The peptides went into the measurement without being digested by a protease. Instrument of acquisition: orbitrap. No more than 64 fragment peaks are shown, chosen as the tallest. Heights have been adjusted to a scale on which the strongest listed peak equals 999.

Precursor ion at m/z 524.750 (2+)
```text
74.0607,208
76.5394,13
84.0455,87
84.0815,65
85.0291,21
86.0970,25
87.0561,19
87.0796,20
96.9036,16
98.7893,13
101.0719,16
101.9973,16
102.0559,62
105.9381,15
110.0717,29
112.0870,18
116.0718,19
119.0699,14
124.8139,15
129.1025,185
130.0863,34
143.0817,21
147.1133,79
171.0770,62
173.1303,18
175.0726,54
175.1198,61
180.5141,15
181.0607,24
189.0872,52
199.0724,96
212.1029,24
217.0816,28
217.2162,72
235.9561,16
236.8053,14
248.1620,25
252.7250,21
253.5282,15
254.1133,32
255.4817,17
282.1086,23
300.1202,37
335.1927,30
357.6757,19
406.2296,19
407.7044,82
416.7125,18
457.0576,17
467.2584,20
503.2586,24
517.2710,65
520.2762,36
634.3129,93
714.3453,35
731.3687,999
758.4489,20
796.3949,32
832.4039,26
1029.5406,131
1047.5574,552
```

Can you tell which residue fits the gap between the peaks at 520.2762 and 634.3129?
Observed 114.0367, residue mass 114.0429, matched to asparagine (N).

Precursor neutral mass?
The calculation (m/z − 1.00728) × 2 returns 1047.485 Da.

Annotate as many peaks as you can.
147.1133 [y1 +K]; 248.1620 [y2 +T]; 335.1927 [y3 +S]; 406.2296 [y4 +A]; 520.2762 [y5 +N]; 634.3129 [y6 +N]; 731.3687 [y7 +P]; 832.4039 [y8 +T]; 416.7125 [y8(2+)]; 217.0816 [b2 +ES]; 129.1025 [y1-H2O]; 130.0863 [y1-NH3]; 714.3453 [y7-NH3]; 357.6757 [y7-NH3(2+)]; 407.7044 [y8-H2O(2+)]; 199.0724 [b2-H2O]; 300.1202 [b3-H2O]; 102.0559 [a1]; 189.0872 [a2]; 212.1029 [internal-PN]; 74.0607 [immonium T]; 84.0455 [immonium E-H2O]; 84.0815 [immonium K-NH3]; 87.0561 [immonium N]

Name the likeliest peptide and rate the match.
ESTPNNASTK
Est. probability: 99%
Also possible: none

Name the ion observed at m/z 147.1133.
At m/z 147.1133: y1, corresponding to the last residue (K), charge 1+.

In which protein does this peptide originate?
E3 ubiquitin-protein ligase UBR2 (UBR2, Q8IWV8), residues 1264 to 1273.

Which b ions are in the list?
b2.

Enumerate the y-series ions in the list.
y1, y2, y3, y4, y5, y6, y7 and y8.